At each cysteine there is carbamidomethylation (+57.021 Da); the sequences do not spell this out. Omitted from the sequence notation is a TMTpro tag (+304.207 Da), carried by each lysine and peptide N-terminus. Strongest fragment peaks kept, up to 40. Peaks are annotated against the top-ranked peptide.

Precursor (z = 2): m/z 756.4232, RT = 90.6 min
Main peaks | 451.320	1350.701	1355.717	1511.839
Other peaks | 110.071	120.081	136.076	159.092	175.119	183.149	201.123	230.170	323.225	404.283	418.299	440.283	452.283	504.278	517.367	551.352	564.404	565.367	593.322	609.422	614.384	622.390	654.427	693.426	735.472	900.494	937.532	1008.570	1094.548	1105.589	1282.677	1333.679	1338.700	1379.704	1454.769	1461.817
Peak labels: 120.081 (immonium F) | 175.119 (y1) | 418.299 (b1) | 504.278 (y4) | 565.367 (b2) | 693.426 (b3) | 1008.570 (b6) | 1094.548 (y9) | 1511.839 (prec)
Peptide: LFQSLDISER
Reliability: 90%
Mods: only the fixed ones; Precursor error: +0.2 ppm; Cleavages seen: 5 of 9; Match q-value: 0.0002; Measured neutral mass: 1510.832 Da

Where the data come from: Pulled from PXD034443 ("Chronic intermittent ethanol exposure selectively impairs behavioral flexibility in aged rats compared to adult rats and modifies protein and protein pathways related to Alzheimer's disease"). In terms of species, the sample is from Rattus norvegicus. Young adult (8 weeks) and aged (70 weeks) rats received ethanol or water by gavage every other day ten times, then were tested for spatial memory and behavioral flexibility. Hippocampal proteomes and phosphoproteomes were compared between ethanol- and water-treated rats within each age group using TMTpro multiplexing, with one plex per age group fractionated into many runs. The sample: material: hippocampus; time: young adult (8 weeks old at start); tmt mix: ethanol gavage and water gavage rats; fraction: 8. The protein sample was treated with trypsin for digestion. MS used: Q Exactive HF.